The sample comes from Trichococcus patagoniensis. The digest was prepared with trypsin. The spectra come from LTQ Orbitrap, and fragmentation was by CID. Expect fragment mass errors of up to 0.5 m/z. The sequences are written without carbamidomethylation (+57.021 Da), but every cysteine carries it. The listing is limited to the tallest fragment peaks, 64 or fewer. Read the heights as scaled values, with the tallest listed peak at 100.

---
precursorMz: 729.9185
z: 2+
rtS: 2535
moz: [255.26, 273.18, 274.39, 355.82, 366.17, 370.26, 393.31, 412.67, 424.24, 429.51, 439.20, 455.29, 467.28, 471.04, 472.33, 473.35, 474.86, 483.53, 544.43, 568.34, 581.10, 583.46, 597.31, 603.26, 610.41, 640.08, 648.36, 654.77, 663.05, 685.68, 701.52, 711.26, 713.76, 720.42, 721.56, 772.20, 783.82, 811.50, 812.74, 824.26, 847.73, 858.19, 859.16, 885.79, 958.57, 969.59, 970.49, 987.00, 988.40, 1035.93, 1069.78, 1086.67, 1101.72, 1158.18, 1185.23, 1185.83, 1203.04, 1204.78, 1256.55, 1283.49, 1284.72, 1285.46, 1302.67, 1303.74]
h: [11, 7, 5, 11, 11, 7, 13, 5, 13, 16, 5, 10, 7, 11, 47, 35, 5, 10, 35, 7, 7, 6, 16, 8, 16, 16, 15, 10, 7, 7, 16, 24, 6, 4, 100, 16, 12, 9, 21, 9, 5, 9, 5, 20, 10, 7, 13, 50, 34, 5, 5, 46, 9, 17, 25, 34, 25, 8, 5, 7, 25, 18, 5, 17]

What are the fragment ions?
472.33 [y4+] | 811.50 [y7+ +PLE] | 958.57 [y8+ +F] | 1302.67 [y11+ +VNM] | 370.26 [b3+ +RVN] | 648.36 [b5+ +MF] | 1086.67 [b9+] | 1185.83 [b10+ +V] | 1284.72 [b11+ +V] | 455.29 [y4-NH3+] | 583.46 [y5-H2O+] | 969.59 [b8-H2O+] | 970.49 [b8-NH3+]

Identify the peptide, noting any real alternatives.
* RVNMFPLEVVVR - confident

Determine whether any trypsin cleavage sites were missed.
The number of missed sites is 1: after R1.

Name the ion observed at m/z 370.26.
The signal at m/z 370.26 is annotated b3+: the first 3 residues (RVN), charge 1+.